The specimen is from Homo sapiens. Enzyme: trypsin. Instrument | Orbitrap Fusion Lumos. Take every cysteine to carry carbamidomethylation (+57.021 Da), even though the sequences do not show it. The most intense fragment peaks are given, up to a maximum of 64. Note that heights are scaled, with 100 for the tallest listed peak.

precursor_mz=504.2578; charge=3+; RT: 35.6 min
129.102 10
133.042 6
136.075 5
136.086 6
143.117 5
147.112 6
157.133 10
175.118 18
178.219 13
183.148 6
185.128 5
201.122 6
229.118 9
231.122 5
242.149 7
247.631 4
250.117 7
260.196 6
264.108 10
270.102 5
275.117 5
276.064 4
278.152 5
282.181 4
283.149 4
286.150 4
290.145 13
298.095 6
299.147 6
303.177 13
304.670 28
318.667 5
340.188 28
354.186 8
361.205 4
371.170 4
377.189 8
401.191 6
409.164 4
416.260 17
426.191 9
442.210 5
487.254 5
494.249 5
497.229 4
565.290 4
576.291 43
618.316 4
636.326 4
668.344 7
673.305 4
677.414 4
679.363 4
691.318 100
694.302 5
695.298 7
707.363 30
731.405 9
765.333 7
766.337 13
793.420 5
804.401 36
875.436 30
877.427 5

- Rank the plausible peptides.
  KHCPLAIDCLQR
Probability: 99%

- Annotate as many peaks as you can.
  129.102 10 unknown
133.042 6 imm. C(cam)
136.075 5 unknown
136.086 6 unknown
143.117 5 unknown
147.112 6 unknown
157.133 10 LA-CO internal
175.118 18 y1+
178.219 13 unknown
183.148 6 unknown
185.128 5 LA internal
201.122 6 ID-CO internal
229.118 9 ID internal
231.122 5 unknown
242.149 7 LQ internal
247.631 4 unknown
250.117 7 unknown
260.196 6 unknown
264.108 10 unknown
270.102 5 HC-CO internal
275.117 5 unknown
276.064 4 DC internal
278.152 5 unknown
282.181 4 PLA internal
283.149 4 unknown
286.150 4 y2-NH3+
290.145 13 unknown
298.095 6 HC internal
299.147 6 unknown
303.177 13 y2+
304.670 28 unknown
318.667 5 b5++
340.188 28 unknown
354.186 8 b6++
361.205 4 unknown
371.170 4 unknown
377.189 8 unknown
401.191 6 unknown
409.164 4 b3-NH3+
416.260 17 y3+
426.191 9 b3+
442.210 5 CPLA internal
487.254 5 unknown
494.249 5 unknown
497.229 4 unknown
565.290 4 unknown
576.291 43 y4+
618.316 4 b5-H2O+
636.326 4 b5+
668.344 7 unknown
673.305 4 y5-H2O+
677.414 4 unknown
679.363 4 unknown
691.318 100 y5+
694.302 5 unknown
695.298 7 unknown
707.363 30 b6+
731.405 9 unknown
765.333 7 unknown
766.337 13 unknown
793.420 5 unknown
804.401 36 y6+
875.436 30 y7+
877.427 5 unknown

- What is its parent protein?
  Unconventional myosin-VIIa (MYO7A, Q13402), residues 1862 to 1873.

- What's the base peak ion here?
  At m/z 691.318 the ion is y5+, which denotes the last 5 residues (DCLQR), charge 1+.

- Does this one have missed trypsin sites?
  Number missed: 1, directly after K1.